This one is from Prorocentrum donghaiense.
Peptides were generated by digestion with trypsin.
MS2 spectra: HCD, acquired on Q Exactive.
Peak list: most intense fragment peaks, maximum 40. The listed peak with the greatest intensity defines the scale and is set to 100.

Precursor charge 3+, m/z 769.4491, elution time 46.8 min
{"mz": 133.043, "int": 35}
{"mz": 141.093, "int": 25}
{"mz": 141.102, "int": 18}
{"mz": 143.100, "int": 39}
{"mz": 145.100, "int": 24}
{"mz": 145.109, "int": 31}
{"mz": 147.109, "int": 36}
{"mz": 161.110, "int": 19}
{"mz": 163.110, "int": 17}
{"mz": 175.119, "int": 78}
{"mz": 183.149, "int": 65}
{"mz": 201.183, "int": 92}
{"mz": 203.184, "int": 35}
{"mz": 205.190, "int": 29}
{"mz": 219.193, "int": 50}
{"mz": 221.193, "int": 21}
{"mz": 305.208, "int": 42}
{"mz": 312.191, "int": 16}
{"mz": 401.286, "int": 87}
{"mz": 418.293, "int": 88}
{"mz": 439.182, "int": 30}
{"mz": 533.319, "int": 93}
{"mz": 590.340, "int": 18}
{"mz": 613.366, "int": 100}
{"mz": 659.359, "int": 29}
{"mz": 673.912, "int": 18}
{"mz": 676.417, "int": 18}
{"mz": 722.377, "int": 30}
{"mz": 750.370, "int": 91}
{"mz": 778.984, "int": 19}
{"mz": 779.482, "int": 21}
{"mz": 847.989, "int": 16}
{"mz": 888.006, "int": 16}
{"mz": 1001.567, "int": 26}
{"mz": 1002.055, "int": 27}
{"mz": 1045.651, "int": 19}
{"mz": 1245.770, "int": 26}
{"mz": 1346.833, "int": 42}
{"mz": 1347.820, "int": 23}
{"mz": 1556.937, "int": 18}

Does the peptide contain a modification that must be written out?
Yes, it bears an iTRAQ 8-plex tag on the N-terminus, deamidation on N2, carbamidomethylation on C4 and an iTRAQ 8-plex tag on K10.

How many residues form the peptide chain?
It has 15 residues.

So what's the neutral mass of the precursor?
2305.325 Da, which is the difference m/z − 1.00728 multiplied by 3.

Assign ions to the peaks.
133.043: immonium C(cam)
175.119: y1
305.208: whole tag
312.191: int PIT
401.286: y3
418.293: b1
533.319: b2
590.340: b3
613.366: y5
673.912: y9^2
722.377: a4
750.370: b4
778.984: y11^2
779.482: y11^2+i
1001.567: b13-17^2
1045.651: y6
1245.770: y8
1346.833: y9
1556.937: y11

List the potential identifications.
[+304.2054]-IN[+0.9840]GC[+57.0215]PITTVK[+304.2054]PDILR
Match confidence: 99%